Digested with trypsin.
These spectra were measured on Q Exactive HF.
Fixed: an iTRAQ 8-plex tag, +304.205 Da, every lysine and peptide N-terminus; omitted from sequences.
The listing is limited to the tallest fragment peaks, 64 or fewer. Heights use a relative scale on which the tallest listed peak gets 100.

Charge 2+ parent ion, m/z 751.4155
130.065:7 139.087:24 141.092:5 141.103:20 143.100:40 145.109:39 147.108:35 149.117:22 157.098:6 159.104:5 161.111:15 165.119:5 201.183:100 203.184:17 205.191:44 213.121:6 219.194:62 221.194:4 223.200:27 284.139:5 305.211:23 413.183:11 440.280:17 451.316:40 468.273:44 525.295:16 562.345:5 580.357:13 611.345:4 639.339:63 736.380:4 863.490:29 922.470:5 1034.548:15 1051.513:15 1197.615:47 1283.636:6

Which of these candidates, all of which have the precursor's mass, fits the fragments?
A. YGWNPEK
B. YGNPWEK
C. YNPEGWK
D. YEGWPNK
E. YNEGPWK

Choice B (YGNPWEK). How many b and y ions does each candidate match? 7 for A, 9 for B, 4 for C, 4 for D and 4 for E.

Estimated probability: 0.99
Fragment matches: 451.316 [y1], 580.357 [y2], 863.490 [y4], 1034.548 [y6], 468.273 [b1], 525.295 [b2], 639.339 [b3], 922.470 [b5], 1051.513 [b6], 562.345 [y2-18], 440.280 [a1], 611.345 [a3], 413.183 [int(PWE)], 305.211 [whole tag]